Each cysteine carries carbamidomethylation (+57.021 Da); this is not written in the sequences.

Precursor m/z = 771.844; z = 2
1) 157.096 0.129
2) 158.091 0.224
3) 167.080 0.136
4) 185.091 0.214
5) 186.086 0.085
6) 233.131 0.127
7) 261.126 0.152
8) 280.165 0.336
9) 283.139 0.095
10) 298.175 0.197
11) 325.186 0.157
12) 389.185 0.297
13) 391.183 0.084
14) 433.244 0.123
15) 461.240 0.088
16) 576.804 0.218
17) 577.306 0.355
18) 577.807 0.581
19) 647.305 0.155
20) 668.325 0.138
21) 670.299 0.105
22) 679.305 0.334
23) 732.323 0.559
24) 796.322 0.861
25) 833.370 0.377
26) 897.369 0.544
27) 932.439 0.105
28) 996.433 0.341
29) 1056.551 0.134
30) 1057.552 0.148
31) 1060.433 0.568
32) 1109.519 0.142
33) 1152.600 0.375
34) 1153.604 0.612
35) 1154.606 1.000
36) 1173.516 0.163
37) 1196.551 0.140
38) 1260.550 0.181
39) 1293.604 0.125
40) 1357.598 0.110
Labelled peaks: y6 (796.32) | y7 (897.37) | y8 (1060.43) | y9 (1173.52) | y10 (1260.55) | y11 (1357.60) | y11(2+) (679.31) | b2 (186.09) | b3 (283.14) | y6-64 (732.32) | y7-64 (833.37) | y8-64 (996.43) | y9-64 (1109.52) | y10-64 (1196.55) | y11-64 (1293.60) | y11-64(2+) (647.31) | y11-18(2+) (670.30) | a2 (158.09) | internal-PSL-18 (280.17) | internal-PSL (298.18) | internal-PSLY (461.24)
Likeliest peptide: NAPSLYTPM[Oxidation]EM[Oxidation]EK (0.99)
Mods: oxidation on M9 and oxidation on M11 | Formula: C65H103N15O24S2 | Protein's organism: Pisum sativum | Neutral mass: 1541.673 Da | Residues whose order the peaks leave open: N1-A2, P8-K13

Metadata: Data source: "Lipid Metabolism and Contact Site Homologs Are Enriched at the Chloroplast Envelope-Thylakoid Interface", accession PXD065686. Sampled organism(s): Lathyrus oleraceus. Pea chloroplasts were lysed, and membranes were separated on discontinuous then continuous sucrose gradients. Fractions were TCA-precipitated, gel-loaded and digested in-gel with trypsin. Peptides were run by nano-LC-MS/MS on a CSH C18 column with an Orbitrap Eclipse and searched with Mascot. Experimental condition: material: chloroplast membrane fraction; extract: sucrose gradient membrane fraction, in-gel tryptic digest. The digest was prepared with trypsin. Mass spectrometer used: Orbitrap Eclipse.